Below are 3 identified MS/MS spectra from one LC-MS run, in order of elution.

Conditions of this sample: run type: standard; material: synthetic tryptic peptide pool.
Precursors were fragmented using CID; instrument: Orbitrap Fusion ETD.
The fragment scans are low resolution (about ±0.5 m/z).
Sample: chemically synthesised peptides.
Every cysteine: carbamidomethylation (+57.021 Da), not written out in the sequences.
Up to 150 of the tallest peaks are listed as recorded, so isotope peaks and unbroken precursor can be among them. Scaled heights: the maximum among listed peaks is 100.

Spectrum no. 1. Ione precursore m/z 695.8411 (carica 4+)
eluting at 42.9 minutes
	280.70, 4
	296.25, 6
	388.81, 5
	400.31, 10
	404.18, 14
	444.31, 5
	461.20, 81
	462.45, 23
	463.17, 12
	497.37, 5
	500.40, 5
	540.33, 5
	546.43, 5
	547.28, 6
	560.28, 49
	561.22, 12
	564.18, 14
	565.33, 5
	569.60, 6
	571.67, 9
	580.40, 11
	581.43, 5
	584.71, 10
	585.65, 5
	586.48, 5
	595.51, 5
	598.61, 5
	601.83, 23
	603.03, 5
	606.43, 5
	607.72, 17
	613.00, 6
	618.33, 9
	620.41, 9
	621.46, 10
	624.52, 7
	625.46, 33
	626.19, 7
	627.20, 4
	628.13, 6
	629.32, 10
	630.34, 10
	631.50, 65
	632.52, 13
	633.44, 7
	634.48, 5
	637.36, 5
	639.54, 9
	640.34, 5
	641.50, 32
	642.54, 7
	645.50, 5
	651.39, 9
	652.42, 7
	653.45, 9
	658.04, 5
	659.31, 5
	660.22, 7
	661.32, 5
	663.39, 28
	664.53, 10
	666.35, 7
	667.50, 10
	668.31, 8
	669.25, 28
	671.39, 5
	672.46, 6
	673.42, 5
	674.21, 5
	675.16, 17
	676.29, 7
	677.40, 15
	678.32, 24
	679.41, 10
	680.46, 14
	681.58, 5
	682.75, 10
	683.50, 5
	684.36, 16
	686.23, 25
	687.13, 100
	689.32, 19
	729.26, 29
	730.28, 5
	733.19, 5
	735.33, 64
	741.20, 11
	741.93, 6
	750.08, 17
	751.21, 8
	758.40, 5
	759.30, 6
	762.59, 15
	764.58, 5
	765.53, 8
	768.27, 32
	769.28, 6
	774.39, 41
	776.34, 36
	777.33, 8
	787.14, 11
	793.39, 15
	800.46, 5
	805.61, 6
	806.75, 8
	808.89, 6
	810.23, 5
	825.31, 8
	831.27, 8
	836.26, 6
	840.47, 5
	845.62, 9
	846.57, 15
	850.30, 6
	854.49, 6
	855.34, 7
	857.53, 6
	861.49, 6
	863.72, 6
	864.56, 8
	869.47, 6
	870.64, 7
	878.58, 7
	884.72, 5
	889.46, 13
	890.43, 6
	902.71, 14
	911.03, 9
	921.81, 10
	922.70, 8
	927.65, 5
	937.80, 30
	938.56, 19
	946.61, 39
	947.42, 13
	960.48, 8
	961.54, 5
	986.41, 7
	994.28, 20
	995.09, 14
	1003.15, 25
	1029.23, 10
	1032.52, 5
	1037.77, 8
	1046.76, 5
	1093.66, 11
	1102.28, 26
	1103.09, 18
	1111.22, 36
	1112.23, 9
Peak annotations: 461.20 = y(4), 631.50 = b(17)^3, 560.28 = y(5), 774.39 = b(21)^3 or b(7)-NH3, 946.61 = b(17)^2, 776.34 = y(7), 1111.22 = b(20)^2, 1003.15 = b(18)^2, 689.32 = y(6), 762.59 = y(14)^2, 404.18 = y(3), 889.46 = y(8), 561.22 = y(5) M+1, 911.03 = b(16)^2, 960.48 = y(9), 777.33 = y(7) M+1, 890.43 = y(8) M+1, 961.54 = y(9) M+1
Rank 1: QDLEAAYHITDIHEALALSEVGNDR
Match confidence: firm
Formula: C119H186N34O43
Measured neutral mass: 2779.335 Da
Order not shown by the fragments: Q1-D11, I12-L16, N23-R25

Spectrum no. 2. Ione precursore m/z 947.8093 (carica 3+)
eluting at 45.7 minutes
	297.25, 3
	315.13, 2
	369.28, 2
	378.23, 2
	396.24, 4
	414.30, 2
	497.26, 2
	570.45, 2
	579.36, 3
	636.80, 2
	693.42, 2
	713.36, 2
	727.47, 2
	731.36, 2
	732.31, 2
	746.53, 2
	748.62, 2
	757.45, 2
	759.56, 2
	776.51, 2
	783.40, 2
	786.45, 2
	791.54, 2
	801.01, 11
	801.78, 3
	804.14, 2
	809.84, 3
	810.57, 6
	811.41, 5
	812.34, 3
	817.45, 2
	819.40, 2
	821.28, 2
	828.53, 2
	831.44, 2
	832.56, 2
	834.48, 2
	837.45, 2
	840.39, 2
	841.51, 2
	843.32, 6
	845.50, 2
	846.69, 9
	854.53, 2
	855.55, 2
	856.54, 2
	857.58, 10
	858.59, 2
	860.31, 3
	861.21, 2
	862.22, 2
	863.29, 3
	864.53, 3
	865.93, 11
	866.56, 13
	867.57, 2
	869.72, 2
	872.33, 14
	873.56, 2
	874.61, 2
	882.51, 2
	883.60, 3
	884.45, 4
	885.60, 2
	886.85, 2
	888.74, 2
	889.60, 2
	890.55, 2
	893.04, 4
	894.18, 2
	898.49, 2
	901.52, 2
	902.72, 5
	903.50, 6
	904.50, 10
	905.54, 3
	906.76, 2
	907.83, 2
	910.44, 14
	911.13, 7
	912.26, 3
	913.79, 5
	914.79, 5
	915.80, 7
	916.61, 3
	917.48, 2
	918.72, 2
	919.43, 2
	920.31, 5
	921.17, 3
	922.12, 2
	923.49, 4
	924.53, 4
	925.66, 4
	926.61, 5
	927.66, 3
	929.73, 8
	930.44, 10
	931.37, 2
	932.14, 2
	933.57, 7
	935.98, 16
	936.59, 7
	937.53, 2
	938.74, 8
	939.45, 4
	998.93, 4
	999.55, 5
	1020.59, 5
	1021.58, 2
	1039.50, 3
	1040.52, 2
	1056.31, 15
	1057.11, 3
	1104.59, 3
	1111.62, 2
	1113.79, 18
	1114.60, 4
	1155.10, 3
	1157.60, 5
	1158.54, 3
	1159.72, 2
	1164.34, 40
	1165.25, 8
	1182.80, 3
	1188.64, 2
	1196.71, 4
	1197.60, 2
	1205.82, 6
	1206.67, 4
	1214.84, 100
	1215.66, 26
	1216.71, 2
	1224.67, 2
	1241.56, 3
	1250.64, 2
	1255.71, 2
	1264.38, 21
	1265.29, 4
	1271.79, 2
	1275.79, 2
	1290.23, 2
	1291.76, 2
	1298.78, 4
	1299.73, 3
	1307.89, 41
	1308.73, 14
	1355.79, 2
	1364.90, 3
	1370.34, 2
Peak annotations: 1214.84 = y(21)^2, 1307.89 = y(23)^2, 1164.34 = y(20)^2, 1264.38 = y(22)^2, 1113.79 = y(19)^2, 1056.31 = y(18)^2, 872.33 = y(23)^3, 910.44 = y(24)^3, 801.01 = y(13)^2, 930.44 = a(9), 857.58 = y(14)^2, 1020.59 = y(8), 1157.60 = y(9), 923.49 = y(7), 396.24 = b(4)-H2O, 1158.54 = y(9) M+1, 1241.56 = b(12), 731.36 = b(7), 845.50 = b(8), 713.36 = b(7)-H2O, 757.45 = y(12)^2, 1021.58 = y(8) M+1
Rank 1: INSVTTDNIGLLSQLDHPHFFM[Oxidation]TPK
Match confidence: firm
Formula: C127H197N33O39S
Measured neutral mass: 2840.406 Da
Order not shown by the fragments: I9-L11, Q14-D16, H19-K25

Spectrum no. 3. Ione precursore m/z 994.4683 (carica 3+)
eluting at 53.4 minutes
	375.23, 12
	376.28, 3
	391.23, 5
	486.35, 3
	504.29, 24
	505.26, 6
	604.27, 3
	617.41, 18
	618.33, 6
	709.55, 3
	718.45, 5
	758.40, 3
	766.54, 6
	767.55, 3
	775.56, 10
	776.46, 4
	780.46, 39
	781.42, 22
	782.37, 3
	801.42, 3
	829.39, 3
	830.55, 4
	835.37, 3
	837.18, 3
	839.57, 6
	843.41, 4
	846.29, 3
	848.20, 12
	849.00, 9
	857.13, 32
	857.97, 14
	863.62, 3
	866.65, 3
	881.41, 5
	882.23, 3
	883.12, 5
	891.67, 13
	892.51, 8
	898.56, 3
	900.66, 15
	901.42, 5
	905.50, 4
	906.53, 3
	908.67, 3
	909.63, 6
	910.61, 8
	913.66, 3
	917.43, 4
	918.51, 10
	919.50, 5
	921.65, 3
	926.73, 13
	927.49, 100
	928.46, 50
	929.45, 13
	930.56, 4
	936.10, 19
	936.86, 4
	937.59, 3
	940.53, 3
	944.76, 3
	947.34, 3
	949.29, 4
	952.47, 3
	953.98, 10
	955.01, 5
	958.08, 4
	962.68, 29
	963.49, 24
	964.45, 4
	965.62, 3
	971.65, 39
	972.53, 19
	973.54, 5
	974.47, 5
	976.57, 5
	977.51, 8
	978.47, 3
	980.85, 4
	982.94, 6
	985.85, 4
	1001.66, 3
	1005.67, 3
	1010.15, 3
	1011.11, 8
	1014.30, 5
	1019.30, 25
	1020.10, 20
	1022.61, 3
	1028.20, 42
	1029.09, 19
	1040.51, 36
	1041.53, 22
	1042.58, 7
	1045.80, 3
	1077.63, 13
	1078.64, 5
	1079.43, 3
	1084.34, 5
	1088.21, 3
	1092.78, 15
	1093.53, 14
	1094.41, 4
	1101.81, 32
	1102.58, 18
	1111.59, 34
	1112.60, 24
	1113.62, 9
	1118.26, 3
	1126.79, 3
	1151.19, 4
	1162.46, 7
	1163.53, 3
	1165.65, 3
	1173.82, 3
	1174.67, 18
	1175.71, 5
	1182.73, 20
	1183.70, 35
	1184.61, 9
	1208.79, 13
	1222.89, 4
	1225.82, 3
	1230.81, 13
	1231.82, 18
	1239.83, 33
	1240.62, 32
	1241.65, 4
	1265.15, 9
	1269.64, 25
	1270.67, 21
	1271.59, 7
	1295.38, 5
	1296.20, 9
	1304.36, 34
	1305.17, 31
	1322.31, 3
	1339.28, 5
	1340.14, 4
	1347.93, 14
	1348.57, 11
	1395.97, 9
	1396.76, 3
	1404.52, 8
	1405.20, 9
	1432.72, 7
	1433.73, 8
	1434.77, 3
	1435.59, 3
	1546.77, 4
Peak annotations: 927.49 = y(7), 928.46 = y(7) M+1, 1028.20 = b(18)^2, 780.46 = y(6), 971.65 = b(17)^2, 1040.51 = y(8), 1111.59 = y(9), 1304.36 = b(22)^2, 1239.83 = b(21)^2, 1101.81 = b(19)^2, 857.13 = b(14)^2, 1269.64 = y(11), 504.29 = y(4), 1112.60 = y(9) M+1, 1041.53 = y(8) M+1, 781.42 = y(6) M+1, 1270.67 = y(11) M+1, 1182.73 = y(10), 936.10 = b(16)^2, 617.41 = y(5), 900.66 = b(15)^2, 1347.93 = b(23)^2, 375.23 = y(3), 775.56 = b(13)^2, 910.61 = y(15)^2, 1433.73 = y(12) M+1, 1432.72 = y(12), 1162.46 = b(10), 505.26 = y(4) M+1, 618.33 = y(5) M+1, 1546.77 = y(13), 1435.59 = b(12), 1022.61 = y(8)-H2O, 1163.53 = b(10) M+1, 1165.65 = y(10)-NH3, 376.28 = y(3) M+1
Rank 1: GSLCQSHQTYCLNYSAAIFYLESLR
Match confidence: firm
Formula: C131H197N35O41S2
Measured neutral mass: 2980.383 Da
Order not shown by the fragments: G1-Y10, C11-L12, L24-R25